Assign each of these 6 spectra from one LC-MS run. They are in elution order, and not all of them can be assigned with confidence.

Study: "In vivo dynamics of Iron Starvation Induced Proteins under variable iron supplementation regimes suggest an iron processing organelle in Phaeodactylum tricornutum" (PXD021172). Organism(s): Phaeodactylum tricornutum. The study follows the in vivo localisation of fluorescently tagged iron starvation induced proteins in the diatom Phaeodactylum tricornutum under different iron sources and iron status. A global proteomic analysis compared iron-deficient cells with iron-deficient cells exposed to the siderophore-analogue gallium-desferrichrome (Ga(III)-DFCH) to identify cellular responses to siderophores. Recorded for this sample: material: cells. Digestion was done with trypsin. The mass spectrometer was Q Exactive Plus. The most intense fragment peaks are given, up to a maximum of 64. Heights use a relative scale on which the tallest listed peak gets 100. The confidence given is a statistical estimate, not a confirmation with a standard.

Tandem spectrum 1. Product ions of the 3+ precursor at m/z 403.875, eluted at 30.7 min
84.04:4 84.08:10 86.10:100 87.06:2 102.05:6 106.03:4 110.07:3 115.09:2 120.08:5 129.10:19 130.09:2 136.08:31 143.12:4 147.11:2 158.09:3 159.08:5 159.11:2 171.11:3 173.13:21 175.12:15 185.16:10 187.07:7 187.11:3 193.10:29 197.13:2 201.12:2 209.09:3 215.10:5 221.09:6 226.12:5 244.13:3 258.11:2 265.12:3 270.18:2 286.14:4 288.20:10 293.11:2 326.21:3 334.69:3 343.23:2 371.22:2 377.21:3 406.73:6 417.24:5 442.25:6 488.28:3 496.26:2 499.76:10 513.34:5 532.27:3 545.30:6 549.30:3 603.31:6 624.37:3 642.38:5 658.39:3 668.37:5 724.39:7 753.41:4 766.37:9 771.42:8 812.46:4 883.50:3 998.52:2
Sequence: SLDKYADELR 98%
Chemical formula: C52H84N14O19
Species: Phaeodactylum tricornutum
Peptide ends: one end was not made by the enzyme
Peaks accounted for:
84.04 → imm(E-18)
84.08 → imm(K-17)
86.10 → imm(L/I)
102.05 → imm(E)
136.08 → imm(Y)
158.09 → y1-17
159.08 → int AD-28
173.13 → a2
175.12 → y1
187.07 → int AD
201.12 → b2
244.13 → int DK
288.20 → y2
417.24 → y3
532.27 → y4
603.31 → y5
766.37 → y6

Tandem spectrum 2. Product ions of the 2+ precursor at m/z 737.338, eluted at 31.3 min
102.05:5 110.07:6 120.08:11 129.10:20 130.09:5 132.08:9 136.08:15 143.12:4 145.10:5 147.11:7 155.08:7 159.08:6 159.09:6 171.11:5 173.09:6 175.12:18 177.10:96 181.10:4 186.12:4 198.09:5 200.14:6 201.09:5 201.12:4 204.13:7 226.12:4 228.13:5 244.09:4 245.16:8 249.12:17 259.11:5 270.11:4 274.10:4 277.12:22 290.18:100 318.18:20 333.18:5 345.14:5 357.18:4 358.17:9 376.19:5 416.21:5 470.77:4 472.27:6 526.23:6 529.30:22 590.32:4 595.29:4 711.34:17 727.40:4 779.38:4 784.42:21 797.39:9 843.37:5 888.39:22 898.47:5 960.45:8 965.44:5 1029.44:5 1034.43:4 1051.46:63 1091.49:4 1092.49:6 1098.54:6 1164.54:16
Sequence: ATDGVWTM[+15.9949]NNYGK isolated at M+1 85%
Chemical formula: C63H93N17O22S
Species: Phaeodactylum tricornutum
Peaks accounted for:
129.10 → y1-18
130.09 → y1-17
136.08 → imm(Y)
145.10 → a2
147.11 → y1
155.08 → b2-18
159.09 → imm(W)
173.09 → b2
186.12 → y2-18
204.13 → y2
270.11 → b3-18
345.14 → b4
595.29 → y5
843.37 → y7
1029.44 → y8

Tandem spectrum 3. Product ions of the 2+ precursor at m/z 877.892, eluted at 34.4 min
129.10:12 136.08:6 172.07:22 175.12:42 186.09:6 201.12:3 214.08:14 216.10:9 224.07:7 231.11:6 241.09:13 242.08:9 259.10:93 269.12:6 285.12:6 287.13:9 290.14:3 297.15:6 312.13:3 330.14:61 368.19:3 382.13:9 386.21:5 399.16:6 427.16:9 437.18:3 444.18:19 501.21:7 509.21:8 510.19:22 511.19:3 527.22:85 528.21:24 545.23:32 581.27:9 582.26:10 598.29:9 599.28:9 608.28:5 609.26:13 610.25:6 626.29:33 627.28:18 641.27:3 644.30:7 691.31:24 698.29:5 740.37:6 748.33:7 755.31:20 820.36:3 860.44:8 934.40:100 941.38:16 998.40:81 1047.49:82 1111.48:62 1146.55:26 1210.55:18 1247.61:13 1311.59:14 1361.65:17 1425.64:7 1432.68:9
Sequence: [+57.0215]-SNANTVIGGEGGGFM[+15.9949]DR 70%
Peaks accounted for:
172.07 → int GGG
175.12 → y1
186.09 → int NA
201.12 → int TV
216.10 → int NT
231.11 → a2
241.09 → b2-18
242.08 → b2-17
259.10 → b2
269.12 → int ANT-18
287.13 → int ANT
290.14 → y2
312.13 → b3-18
330.14 → b3
427.16 → b4-17
437.18 → y3
444.18 → b4
527.22 → b5-18
545.23 → b5
626.29 → b6-18
641.27 → y5
644.30 → b6
691.31 → y7-64
698.29 → y6
755.31 → y7
820.36 → y8-64
934.40 → y10-64
941.38 → y9
998.40 → y10
1047.49 → y11-64
1111.48 → y11
1146.55 → y12-64
1210.55 → y12
1247.61 → y13-64
1311.59 → y13
1361.65 → y14-64
1425.64 → y14
1432.68 → y15-64

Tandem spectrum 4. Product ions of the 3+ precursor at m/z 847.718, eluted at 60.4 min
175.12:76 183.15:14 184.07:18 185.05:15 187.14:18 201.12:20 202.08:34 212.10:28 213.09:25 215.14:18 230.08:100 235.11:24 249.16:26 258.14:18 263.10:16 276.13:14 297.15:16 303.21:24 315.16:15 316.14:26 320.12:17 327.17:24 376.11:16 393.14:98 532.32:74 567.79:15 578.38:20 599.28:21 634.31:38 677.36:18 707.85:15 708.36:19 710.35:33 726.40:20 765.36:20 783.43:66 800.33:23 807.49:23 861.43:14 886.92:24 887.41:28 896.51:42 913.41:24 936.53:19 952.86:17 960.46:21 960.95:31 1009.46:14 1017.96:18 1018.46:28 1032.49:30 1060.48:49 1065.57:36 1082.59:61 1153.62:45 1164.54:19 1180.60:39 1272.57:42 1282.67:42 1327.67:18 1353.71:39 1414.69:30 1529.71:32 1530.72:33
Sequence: NDYIDFGWDSFDEETQFKKR isolated at M+1 99%
Chemical formula: C115H158N28O38
Peaks accounted for:
175.12 → y1
202.08 → a2
230.08 → b2
303.21 → y2
320.12 → int DFG
376.11 → b3-17
393.14 → b3
532.32 → int QFKK
578.38 → y4
707.85 → y11^2
708.36 → y11^2+i
765.36 → y12^2
807.49 → y6
886.92 → y14^2
936.53 → y7
960.46 → y15^2
1009.46 → y16-17^2
1017.96 → y16^2
1018.46 → y16^2+i
1065.57 → y8
1180.60 → y9
1327.67 → y10
1414.69 → y11
1529.71 → y12
1530.72 → y12+i

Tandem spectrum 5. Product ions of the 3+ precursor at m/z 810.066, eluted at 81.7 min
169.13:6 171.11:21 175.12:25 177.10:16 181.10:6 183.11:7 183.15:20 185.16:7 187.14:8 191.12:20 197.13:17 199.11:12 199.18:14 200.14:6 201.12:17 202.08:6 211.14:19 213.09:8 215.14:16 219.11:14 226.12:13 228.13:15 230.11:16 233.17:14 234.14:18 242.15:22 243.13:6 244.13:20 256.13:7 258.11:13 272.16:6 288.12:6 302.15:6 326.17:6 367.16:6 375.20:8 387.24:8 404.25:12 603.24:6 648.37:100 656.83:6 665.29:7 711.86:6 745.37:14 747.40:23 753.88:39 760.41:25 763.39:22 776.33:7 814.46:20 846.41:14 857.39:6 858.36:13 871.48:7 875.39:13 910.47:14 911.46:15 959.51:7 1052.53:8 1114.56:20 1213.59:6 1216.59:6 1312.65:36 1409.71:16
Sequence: AFE[+57.0215]NEAGVIQPTGFFDPFGLSK 35%; AFENE[+57.0215]AGVIQPTGFFDPFGLSK 35%
Localization is not certain.
Peaks accounted for under the best match:
191.12 → a2
219.11 → b2
228.13 → int AGV
234.14 → y2
256.13 → int PTG
258.11 → int EAG
302.15 → int PFG
404.25 → y4
648.37 → y6
656.83 → y12^2
711.86 → y13-18^2
763.39 → y7
776.33 → b7
858.36 → b8-17
875.39 → b8
910.47 → y8
911.46 → y8+i
1114.56 → y10
1213.59 → b11
1312.65 → y12

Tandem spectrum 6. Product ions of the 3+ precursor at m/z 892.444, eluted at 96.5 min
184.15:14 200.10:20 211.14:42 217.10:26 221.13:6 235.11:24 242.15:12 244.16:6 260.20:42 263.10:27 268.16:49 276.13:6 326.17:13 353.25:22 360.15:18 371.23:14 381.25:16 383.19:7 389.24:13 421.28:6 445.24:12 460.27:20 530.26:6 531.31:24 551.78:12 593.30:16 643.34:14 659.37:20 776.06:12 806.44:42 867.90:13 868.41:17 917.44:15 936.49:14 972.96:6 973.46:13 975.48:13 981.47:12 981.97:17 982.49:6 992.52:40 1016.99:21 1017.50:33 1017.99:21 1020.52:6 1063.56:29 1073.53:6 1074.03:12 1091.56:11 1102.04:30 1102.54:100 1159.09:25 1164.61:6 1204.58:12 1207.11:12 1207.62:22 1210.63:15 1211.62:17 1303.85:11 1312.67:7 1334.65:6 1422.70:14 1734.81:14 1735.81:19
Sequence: FDPLGLAQVGSEQTFAWFQAAELK and a sodium ion in place of a proton (+21.982 Da), position not fixed by the fragments 90%
Species: Phaeodactylum tricornutum
Peaks accounted for:
200.10 → int AQ
211.14 → int PL
235.11 → a2
242.15 → int GLA
260.20 → y2
263.10 → b2
268.16 → int PLG
276.13 → int FQ
326.17 → int DPL
360.15 → b3
371.23 → y3-18
381.25 → int PLGL
383.19 → int DPLG
389.24 → y3
460.27 → y4
530.26 → b5
531.31 → y5
643.34 → b6
659.37 → y6
806.44 → y7
867.90 → y15^2
868.41 → y15^2+i
917.44 → y16^2
972.96 → y17-17^2
973.46 → y17-17^2+i
981.47 → y17^2
981.97 → y17^2+i
992.52 → y8
1016.99 → y18^2
1017.50 → y18^2+i
1063.56 → y9
1073.53 → y19^2
1074.03 → y19^2+i
1102.04 → y20^2
1207.11 → y22^2
1207.62 → y22^2+i
1210.63 → y10
1422.70 → y12-17
1734.81 → y15
1735.81 → y15+i